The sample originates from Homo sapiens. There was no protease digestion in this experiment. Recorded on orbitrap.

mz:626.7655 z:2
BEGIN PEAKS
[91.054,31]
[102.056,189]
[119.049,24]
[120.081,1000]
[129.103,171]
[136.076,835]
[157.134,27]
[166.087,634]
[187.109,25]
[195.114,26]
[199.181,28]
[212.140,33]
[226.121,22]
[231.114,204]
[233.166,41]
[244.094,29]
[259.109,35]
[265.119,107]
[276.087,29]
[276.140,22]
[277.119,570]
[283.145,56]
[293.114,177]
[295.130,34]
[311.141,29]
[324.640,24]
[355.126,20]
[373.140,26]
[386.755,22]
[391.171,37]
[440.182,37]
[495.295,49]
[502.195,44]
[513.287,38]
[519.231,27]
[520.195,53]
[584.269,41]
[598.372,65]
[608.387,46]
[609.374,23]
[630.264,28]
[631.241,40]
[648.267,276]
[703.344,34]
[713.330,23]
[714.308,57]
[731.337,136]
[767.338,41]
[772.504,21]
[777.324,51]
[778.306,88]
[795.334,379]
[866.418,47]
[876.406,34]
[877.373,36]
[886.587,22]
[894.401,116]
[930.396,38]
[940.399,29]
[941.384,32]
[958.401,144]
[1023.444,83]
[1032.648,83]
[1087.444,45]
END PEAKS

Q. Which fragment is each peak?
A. 166.087: y1 | 295.130: y2 | 276.140: b2 | 519.231: b4 | 648.267: b5 | 324.640: b5^2 | 795.334: b6 | 958.401: b7 | 1087.444: b8 | 277.119: y2-18 | 440.182: y3-18 | 212.140: b2-64 | 259.109: b2-17 | 502.195: b4-17 | 584.269: b5-64 | 630.264: b5-18 | 631.241: b5-17 | 731.337: b6-64 | 777.324: b6-18 | 778.306: b6-17 | 894.401: b7-64 | 940.399: b7-18 | 941.384: b7-17 | 1023.444: b8-64 | 767.338: a6 | 244.094: internal EN | 265.119: internal YE-28 | 283.145: internal FY-28 | 293.114: internal YE | 311.141: internal FY | 355.126: internal ENE-18 | 373.140: internal ENE | 102.056: immonium E | 120.081: immonium F | 136.076: immonium Y

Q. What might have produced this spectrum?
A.
  KM[Oxidation]ENEFYEF (secure)

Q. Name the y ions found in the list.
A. y1 and y2.

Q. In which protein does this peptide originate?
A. Heparan sulfate 2-O-sulfotransferase 1 (HS2ST1, Q7LGA3), residues 311 to 319.

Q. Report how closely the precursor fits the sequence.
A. The expected m/z is 626.7632, making the error +3.7 ppm.